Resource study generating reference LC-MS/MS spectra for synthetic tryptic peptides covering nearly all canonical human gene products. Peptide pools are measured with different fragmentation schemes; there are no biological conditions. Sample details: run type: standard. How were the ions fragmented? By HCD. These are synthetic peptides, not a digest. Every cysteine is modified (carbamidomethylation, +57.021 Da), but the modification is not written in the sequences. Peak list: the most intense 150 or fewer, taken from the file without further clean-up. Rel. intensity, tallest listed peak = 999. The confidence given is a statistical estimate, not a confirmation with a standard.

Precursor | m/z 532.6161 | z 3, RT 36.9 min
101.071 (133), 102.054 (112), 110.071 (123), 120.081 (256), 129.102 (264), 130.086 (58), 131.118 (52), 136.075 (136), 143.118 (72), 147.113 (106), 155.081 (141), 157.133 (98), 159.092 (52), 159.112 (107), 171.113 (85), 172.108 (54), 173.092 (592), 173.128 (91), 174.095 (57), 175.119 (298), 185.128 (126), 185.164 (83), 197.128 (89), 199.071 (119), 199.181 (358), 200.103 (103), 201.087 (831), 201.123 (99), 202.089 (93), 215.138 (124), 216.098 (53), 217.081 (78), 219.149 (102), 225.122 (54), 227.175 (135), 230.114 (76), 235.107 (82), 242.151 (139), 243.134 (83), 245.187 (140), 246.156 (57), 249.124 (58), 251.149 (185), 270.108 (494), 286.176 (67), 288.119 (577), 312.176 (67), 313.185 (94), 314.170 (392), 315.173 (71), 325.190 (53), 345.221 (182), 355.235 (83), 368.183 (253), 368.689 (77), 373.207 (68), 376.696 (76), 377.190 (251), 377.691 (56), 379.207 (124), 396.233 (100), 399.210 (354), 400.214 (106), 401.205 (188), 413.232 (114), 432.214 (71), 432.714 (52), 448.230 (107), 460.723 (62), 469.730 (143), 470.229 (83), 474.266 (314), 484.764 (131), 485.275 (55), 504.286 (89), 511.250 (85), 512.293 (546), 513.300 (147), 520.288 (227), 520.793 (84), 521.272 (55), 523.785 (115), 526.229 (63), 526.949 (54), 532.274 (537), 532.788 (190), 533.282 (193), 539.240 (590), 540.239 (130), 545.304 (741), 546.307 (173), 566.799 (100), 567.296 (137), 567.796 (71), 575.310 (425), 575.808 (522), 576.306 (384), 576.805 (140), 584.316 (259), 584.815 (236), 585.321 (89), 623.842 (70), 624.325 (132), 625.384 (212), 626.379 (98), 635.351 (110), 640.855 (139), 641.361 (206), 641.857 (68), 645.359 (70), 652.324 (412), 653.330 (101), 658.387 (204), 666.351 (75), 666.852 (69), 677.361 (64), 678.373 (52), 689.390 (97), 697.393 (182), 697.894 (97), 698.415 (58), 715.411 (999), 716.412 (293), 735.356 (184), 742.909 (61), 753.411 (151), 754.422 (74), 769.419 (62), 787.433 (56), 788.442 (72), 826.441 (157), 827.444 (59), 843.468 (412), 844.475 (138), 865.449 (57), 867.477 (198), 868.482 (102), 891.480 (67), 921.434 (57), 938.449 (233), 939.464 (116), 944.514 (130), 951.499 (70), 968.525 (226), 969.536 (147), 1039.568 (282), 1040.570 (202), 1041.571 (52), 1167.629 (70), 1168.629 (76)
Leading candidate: HLGACLTQGLAEVAR (very high)
Modifications: only the fixed ones
Precursor error: +0.9 ppm
Matched intensity: 35%
Stretches of unproven order: H1-L2, G3-A4
Annotated peaks:
y(7)	715.411
y(5)	545.304
b(5)	539.240
b(6)	652.324
y(8)	843.468
int(LAE)	314.170
y(4)	474.266
y(1)	175.119
y(7) M+1	716.412
b(7)-H2O(2+)	368.183
b(7)(2+)	377.190
b(9)	938.449
y(6)-NH3	641.361
y(6)	658.387
b(2)	251.149
b(7)-H2O	735.356
y(7)-H2O	697.393
y(3)	345.221
y(5) M+1	546.307
y(8)-NH3	826.441
b(9)(2+)	469.730
int(LGA)	242.151
y(8) M+1	844.475
immonium Q	101.071
a(6)	624.325
b(5) M+1	540.239
y(9)	944.514
b(4)	379.207
immonium H	110.071
y(8)-H2O(2+)	413.232
immonium E	102.054
b(6) M+1	653.330
b(9)(2+) M+1	470.229
int(LAE) M+1	315.173
b(8)-H2O(2+)	432.214
b(9)-H2O(2+)	460.723
y(8)-NH3 M+1	827.444
y(2)	246.156
b(9)-NH3	921.434
b(7)(2+) M+1	377.691
b(8)-H2O(2+) M+1	432.714